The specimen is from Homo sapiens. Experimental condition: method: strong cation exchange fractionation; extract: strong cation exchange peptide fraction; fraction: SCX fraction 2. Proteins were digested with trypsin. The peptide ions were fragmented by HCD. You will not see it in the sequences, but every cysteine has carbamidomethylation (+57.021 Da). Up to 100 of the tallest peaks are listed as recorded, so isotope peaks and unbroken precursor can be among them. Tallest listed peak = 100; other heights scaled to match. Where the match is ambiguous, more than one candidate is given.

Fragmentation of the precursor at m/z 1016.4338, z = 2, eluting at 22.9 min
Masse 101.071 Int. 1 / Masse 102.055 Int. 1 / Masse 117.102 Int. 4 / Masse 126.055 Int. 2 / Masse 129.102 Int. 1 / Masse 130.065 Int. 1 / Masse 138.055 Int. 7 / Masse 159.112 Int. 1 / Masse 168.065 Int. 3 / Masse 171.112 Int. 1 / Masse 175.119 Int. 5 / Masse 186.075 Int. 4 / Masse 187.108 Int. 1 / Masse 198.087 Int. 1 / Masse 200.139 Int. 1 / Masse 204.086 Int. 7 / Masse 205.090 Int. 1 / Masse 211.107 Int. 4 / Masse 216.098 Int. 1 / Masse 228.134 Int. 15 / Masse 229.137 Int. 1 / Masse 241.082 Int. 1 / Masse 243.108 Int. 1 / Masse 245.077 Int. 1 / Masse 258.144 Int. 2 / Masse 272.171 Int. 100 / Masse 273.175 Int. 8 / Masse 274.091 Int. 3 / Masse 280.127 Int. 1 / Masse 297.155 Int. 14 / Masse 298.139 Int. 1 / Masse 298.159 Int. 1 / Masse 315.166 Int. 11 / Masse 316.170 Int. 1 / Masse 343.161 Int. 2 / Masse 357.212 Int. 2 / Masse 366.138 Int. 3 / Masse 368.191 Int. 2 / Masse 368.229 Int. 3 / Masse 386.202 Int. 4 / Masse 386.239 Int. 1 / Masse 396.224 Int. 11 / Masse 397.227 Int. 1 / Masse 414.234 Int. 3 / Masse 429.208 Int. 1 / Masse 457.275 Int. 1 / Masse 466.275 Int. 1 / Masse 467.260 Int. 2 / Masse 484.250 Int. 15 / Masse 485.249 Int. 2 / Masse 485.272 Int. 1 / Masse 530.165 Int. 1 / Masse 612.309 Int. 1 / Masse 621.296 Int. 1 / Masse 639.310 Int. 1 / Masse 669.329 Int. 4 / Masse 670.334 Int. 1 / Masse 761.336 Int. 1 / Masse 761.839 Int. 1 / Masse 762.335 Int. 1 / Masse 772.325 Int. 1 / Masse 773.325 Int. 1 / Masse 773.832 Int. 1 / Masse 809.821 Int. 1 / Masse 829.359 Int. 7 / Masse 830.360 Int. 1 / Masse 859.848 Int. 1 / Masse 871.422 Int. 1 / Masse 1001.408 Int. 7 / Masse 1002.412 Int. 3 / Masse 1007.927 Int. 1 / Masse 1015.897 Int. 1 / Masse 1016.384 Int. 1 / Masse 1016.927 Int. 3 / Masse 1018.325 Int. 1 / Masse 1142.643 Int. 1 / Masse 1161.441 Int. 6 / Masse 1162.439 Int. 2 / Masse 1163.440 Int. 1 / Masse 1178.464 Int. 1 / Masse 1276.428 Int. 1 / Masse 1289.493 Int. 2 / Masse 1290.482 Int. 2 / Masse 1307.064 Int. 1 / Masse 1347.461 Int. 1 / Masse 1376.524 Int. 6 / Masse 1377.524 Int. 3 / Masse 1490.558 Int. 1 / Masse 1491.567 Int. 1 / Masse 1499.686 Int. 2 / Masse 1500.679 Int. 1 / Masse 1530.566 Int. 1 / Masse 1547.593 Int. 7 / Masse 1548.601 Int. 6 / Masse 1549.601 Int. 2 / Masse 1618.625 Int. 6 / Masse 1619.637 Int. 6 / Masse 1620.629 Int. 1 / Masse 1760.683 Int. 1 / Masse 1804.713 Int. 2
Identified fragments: [(175.119, "y1"), (272.171, "y2"), (484.250, "y4"), (612.309, "y5"), (669.329, "y6"), (829.359, "y7"), (1001.408, "y9"), (1161.441, "y10"), (1289.493, "y11"), (1376.524, "y12"), (1490.558, "y13"), (1547.593, "y14"), (1618.625, "y15"), (809.821, "y15^2+"), (228.134, "b2"), (315.166, "b3"), (414.234, "b4"), (485.272, "b5"), (871.422, "b9"), (1760.683, "b17"), (1530.566, "y14-17"), (211.107, "b2-17"), (297.155, "b3-18"), (298.139, "b3-17"), (396.224, "b4-18"), (467.260, "b5-18"), (639.310, "b7-17"), (200.139, "a2"), (386.239, "a4"), (457.275, "a5"), (1007.927, "precursor-17^2+"), (159.112, "internal SV-28"), (171.112, "internal VA"), (187.108, "internal SV"), (198.087, "internal QS-18"), (216.098, "internal QS"), (243.108, "internal AGN"), (258.144, "internal SVA"), (386.202, "internal QSVA"), (101.071, "imm Q"), (229.137, "b2 13C"), (273.175, "y2 13C"), (298.159, "b3-18 13C"), (316.170, "b3 13C"), (397.227, "b4-18 13C"), (485.249, "y4 13C"), (670.334, "y6 13C"), (830.360, "y7 13C"), (1002.412, "y9 13C"), (1162.439, "y10 13C"), (1163.440, "y10 13C2"), (1377.524, "y12 13C"), (1491.567, "y13 13C"), (1548.601, "y14 13C"), (1549.601, "y14 13C2"), (1619.637, "y15 13C"), (1620.629, "y15 13C2")]
Possible sequences:
#1 VQSVAGNSQCGDCGQPDPR	0.99
Molecular formula: C78H126N28O32S2
Share of listed intensity explained: 80%
From protein: Arf-GAP with coiled-coil, ANK repeat and PH domain-containing protein 3 (ACAP3, Q96P50)
Species: Homo sapiens
Precursor neutral mass: 2030.853 Da